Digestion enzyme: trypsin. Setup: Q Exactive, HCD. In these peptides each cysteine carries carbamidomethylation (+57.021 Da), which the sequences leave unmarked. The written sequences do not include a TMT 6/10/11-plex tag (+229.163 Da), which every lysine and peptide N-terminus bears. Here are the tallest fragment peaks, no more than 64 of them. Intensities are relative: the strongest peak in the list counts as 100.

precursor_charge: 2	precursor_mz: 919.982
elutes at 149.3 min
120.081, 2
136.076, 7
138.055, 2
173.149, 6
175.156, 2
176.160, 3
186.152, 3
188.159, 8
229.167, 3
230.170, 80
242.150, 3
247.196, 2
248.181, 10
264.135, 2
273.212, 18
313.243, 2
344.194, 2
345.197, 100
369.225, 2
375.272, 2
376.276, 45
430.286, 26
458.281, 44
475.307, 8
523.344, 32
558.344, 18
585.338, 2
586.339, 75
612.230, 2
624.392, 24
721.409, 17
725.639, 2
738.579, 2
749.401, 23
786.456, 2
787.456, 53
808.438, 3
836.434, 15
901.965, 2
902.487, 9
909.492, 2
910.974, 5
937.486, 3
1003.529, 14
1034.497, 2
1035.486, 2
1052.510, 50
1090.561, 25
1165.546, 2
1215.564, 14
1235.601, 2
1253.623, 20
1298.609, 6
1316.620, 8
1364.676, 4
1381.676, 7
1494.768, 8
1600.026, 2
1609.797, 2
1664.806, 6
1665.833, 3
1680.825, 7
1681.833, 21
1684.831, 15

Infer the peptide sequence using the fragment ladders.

The precursor sits at m/z 919.982 with charge 2+, so the neutral mass is 1837.949 Da.

Reading the y ions from the C-terminus, with water plus a proton (19.018) as the start:
y1 376.276: +357.258 = K(+229.16)
y2 523.344: +147.068 = F
y3 624.392: +101.048 = T
y4 787.456: +163.064 = Y
y5 902.487: +115.031 = D
y6 1003.529: +101.042 = T
y7 1090.561: +87.032 = S
y8 1253.623: +163.062 = Y
y9 1381.676: +128.053 = Q
y10 1494.768: +113.092 = L/I
The whole peptide (MH+) lies 344.19 above the last y ion, matching D with the terminal +229.16

We read the b series from the N-terminus, starting from a proton (1.007):
b1 345.197: +344.190 = D with the terminal +229.16
b2 458.281: +113.084 = L/I
b3 586.339: +128.058 = Q
b4 749.401: +163.062 = Y
b5 836.434: +87.033 = S
b6 937.486: +101.052 = T
b7 1052.510: +115.024 = D
b8 1215.564: +163.054 = Y
b9 1316.620: +101.056 = T
MH+ minus water minus the last b ion: 504.33 = a gap that fits F + K(+229.16) (order open)

Result: DLQYSTDYTFK, 1837.950 Da (calculated). The masses do not tell L from I, so that choice is not read from the ladders.

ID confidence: high, 99%
Fragment assignments:
376.28: y1
523.34: y2
624.39: y3
787.46: y4
902.49: y5
1003.53: y6
1090.56: y7
1253.62: y8
1381.68: y9
1494.77: y10
345.20: b1
458.28: b2
586.34: b3
749.40: b4
836.43: b5
937.49: b6
1052.51: b7
1215.56: b8
1316.62: b9
1034.50: b7-18
1035.49: b7-17
1298.61: b9-18
430.29: a2
558.34: a3
721.41: a4
808.44: a5
909.49: a6
910.97: prec-18(2+)
242.15: internal-LQ
120.08: imm. F
136.08: imm. Y
230.17: tag ion